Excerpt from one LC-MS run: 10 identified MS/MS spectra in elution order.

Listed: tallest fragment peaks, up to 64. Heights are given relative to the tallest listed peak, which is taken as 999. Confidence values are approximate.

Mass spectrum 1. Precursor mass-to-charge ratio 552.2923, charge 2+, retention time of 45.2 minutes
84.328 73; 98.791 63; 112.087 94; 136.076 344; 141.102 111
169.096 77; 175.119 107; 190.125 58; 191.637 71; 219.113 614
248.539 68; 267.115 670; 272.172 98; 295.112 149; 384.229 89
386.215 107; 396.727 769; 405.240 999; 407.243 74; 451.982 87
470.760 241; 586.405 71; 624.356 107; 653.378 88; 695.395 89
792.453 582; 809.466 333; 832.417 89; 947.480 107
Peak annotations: 175.119 -> y(1), 272.172 -> y(2), 386.215 -> y(3), 809.466 -> y(7), 405.240 -> y(7)^2, 470.760 -> y(8)^2, 295.112 -> b(2), 832.417 -> b(7), 624.356 -> y(5)-NH3, 695.395 -> y(6)-NH3, 792.453 -> y(7)-NH3, 396.727 -> y(7)-NH3^2, 267.115 -> a(2), 141.102 -> PA-CO internal, 169.096 -> PA internal, 112.087 -> R-NH3 immonium, 136.076 -> Y immonium
Peptide: YMPAVRNPR
Match probability: 0.99

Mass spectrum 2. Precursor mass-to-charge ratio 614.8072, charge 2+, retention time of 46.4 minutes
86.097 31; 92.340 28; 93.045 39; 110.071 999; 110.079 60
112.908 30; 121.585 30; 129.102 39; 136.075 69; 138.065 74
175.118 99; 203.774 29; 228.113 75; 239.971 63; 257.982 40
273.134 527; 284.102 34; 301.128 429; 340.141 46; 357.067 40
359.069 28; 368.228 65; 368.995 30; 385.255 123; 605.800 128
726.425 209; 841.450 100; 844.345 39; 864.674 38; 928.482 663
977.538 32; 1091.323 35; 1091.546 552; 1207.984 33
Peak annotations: 175.118 -> y(1), 385.255 -> y(3), 726.425 -> y(6), 841.450 -> y(7), 928.482 -> y(8), 1091.546 -> y(9), 301.128 -> b(2), 368.228 -> y(3)-NH3, 273.134 -> a(2), 605.800 -> precursor-H2O^2, 86.097 -> L/I immonium, 110.071 -> H immonium, 136.075 -> Y immonium
Peptide: HYSDNVQPLR
Match probability: 0.99

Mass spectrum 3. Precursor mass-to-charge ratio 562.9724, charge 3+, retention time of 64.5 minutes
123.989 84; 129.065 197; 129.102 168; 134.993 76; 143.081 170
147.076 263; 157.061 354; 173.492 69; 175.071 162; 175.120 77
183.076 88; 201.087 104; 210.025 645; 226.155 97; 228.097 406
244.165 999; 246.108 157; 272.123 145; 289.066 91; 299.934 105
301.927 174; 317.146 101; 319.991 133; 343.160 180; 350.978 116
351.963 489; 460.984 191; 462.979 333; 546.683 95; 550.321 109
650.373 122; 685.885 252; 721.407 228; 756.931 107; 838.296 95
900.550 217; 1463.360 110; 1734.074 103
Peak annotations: 244.165 -> y(2), 900.550 -> y(8), 550.321 -> y(10)^2, 650.373 -> y(12)^2, 685.885 -> y(13)^2, 721.407 -> y(14)^2, 756.931 -> y(15)^2, 175.071 -> b(2), 246.108 -> b(3), 317.146 -> b(4), 129.102 -> y(1)-H2O, 226.155 -> y(2)-H2O, 157.061 -> b(2)-H2O, 228.097 -> b(3)-H2O, 147.076 -> a(2), 143.081 -> AA internal, 183.076 -> AE-H2O internal, 201.087 -> AE internal, 272.123 -> AAE internal, 343.160 -> AAAE internal
Peptide: SSAAAEAAQTKVQSIPK
Match probability: 0.90

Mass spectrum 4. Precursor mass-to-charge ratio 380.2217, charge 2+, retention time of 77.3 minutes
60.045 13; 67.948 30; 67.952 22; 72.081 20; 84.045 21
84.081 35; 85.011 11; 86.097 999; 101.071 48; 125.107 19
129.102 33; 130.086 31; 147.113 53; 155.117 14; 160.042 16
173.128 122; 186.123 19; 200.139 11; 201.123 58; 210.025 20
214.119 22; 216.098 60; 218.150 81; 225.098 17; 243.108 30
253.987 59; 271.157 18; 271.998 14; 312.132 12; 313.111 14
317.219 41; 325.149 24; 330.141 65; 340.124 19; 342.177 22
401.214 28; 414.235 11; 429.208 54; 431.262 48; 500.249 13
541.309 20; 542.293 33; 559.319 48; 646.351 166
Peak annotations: 147.113 -> y(1), 218.150 -> y(2), 317.219 -> y(3), 431.262 -> y(4), 559.319 -> y(5), 646.351 -> y(6), 201.123 -> b(2), 542.293 -> b(5), 129.102 -> y(1)-H2O, 130.086 -> y(1)-NH3, 200.139 -> y(2)-H2O, 414.235 -> y(4)-NH3, 173.128 -> a(2), 186.123 -> NV-CO internal, 214.119 -> NV internal, 216.098 -> SQ internal, 243.108 -> QN internal, 312.132 -> SQN-H2O internal, 330.141 -> SQN internal, 342.177 -> QNV internal, 429.208 -> SQNV internal, 60.045 -> S immonium, 72.081 -> V immonium, 84.045 -> Q-NH3 immonium, 84.081 -> K-NH3 immonium, 86.097 -> L/I immonium, 101.071 -> Q immonium
Peptide: LSQNVAK
Match probability: 0.99

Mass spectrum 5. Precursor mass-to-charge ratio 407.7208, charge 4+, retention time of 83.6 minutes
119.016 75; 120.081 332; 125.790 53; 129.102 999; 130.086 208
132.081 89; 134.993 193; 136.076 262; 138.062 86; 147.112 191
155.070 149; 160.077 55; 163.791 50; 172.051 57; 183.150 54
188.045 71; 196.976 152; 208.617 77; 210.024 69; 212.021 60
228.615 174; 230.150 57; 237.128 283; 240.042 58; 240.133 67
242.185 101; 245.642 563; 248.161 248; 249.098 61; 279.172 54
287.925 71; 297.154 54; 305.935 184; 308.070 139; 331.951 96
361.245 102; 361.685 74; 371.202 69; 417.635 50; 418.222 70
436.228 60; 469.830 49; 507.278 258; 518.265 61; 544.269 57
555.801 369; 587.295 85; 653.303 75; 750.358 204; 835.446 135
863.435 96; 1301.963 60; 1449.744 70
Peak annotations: 147.112 -> y(1), 248.161 -> y(2), 361.245 -> y(3), 507.278 -> y(8)^2, 555.801 -> y(9)^2, 371.202 -> b(4), 518.265 -> b(5), 129.102 -> y(1)-H2O, 130.086 -> y(1)-NH3, 230.150 -> y(2)-H2O, 297.154 -> b(3)-NH3, 544.269 -> b(10)-NH3^2, 587.295 -> PFRDA internal, 750.358 -> PFRDAY internal, 120.081 -> F immonium, 136.076 -> Y immonium
Peptide: GQKGFPFRDAYLTK
Match probability: 0.90

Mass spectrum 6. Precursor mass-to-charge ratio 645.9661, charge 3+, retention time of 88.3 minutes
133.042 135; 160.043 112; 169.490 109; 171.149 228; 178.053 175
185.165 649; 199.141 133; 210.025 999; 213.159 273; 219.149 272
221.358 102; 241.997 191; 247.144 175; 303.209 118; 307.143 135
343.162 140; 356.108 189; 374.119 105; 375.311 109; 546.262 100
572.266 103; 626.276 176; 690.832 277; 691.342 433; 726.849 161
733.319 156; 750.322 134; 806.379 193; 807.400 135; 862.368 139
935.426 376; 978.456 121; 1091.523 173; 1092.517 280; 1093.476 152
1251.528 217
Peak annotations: 691.342 -> y(6), 806.379 -> y(7), 935.426 -> y(8), 1091.523 -> y(10), 546.262 -> y(10)^2, 1251.528 -> y(11), 626.276 -> y(11)^2, 733.319 -> y(13)^2, 862.368 -> y(15)^2, 213.159 -> b(2), 185.165 -> a(2), 356.108 -> EED-H2O internal, 374.119 -> EED internal, 133.042 -> C(cam) immonium
Peptide: LVEEDVC[+57.0215]GVEDAEMKGR
Match probability: 0.90

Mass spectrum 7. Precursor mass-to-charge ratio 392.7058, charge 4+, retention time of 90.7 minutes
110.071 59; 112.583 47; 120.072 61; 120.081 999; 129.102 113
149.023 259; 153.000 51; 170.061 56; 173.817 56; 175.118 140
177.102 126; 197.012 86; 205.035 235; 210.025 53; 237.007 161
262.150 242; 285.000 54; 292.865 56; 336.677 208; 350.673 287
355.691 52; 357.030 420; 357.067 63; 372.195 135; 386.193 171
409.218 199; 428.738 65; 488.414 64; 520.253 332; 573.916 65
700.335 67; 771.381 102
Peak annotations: 175.118 -> y(1), 262.150 -> y(2), 409.218 -> y(3), 700.335 -> b(6), 350.673 -> b(6)^2, 771.381 -> b(7), 386.193 -> b(7)^2, 520.253 -> y(4)-NH3, 177.102 -> a(2), 110.071 -> H immonium, 120.081 -> F immonium
Peptide: GFKTEHALFQFSR
Match probability: 0.90

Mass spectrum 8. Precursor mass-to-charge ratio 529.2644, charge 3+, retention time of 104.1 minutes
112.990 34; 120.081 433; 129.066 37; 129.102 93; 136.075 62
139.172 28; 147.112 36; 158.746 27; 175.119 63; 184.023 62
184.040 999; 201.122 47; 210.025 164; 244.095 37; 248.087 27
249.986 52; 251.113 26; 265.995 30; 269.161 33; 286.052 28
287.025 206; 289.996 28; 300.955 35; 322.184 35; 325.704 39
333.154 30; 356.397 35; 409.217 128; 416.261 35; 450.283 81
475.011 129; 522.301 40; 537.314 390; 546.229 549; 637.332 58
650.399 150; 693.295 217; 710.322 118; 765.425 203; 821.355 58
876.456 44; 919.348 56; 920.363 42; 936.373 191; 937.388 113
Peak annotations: 147.112 -> y(1), 450.283 -> y(3), 537.314 -> y(4), 269.161 -> y(4)^2, 650.399 -> y(5), 325.704 -> y(5)^2, 765.425 -> y(6), 546.229 -> b(4), 693.295 -> b(5), 821.355 -> b(6), 936.373 -> b(7), 129.102 -> y(1)-H2O, 876.456 -> y(7)-NH3, 251.113 -> b(2)-NH3, 919.348 -> b(7)-NH3, 201.122 -> LS internal, 244.095 -> QD internal, 120.081 -> F immonium, 136.075 -> Y immonium
Peptide: [-17.0265]-QRYDFQDLSFRK
Match probability: 0.99

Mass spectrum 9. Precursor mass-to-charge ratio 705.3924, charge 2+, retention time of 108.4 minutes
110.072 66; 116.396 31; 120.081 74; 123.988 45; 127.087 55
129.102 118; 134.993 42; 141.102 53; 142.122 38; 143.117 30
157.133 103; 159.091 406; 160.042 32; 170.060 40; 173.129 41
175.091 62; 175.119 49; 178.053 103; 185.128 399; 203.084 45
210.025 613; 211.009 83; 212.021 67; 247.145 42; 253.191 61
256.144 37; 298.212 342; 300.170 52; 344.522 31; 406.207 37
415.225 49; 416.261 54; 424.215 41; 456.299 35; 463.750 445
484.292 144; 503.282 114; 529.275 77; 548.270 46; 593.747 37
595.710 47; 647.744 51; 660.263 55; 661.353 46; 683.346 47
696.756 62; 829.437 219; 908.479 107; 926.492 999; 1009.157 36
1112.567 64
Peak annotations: 503.282 -> y(5), 661.353 -> y(7), 829.437 -> y(9), 415.225 -> y(9)^2, 926.492 -> y(10), 463.750 -> y(10)^2, 1112.567 -> y(11), 185.128 -> b(2), 298.212 -> b(3), 484.292 -> b(4), 129.102 -> y(1)-H2O, 908.479 -> y(10)-H2O, 157.133 -> a(2), 456.299 -> a(4), 300.170 -> LW internal, 424.215 -> PPAGT internal, 159.091 -> W immonium
Peptide: ALLWPPAGTPSATK
Match probability: 0.90

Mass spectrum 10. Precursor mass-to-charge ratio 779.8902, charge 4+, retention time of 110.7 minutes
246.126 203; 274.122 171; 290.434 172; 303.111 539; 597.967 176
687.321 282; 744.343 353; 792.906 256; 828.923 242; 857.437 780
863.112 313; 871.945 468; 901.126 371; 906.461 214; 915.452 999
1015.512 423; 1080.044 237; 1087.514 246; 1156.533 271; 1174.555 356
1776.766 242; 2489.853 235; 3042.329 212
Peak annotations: 792.906 -> y(14)^2, 871.945 -> y(16)^2, 915.452 -> y(17)^2, 1015.512 -> y(19)^2, 1080.044 -> y(20)^2, 687.321 -> b(6), 744.343 -> b(7), 857.437 -> b(8), 1087.514 -> b(10), 1174.555 -> b(11), 906.461 -> y(17)-H2O^2, 1156.533 -> b(11)-H2O, 246.126 -> C[+57.0215]I-CO internal, 274.122 -> C[+57.0215]I internal, 303.111 -> AAC[+57.0215] internal
Peptide: RAAC[+57.0215]IDGITESISSAEDATAERAEARPLR
Match probability: 0.90

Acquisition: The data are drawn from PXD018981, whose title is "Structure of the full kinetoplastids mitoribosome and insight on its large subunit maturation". The study's record names Leishmania tarentolae and Trypanosoma cruzi cruzi. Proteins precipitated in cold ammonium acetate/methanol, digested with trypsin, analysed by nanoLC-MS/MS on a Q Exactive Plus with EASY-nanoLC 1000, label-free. Enzyme: trypsin.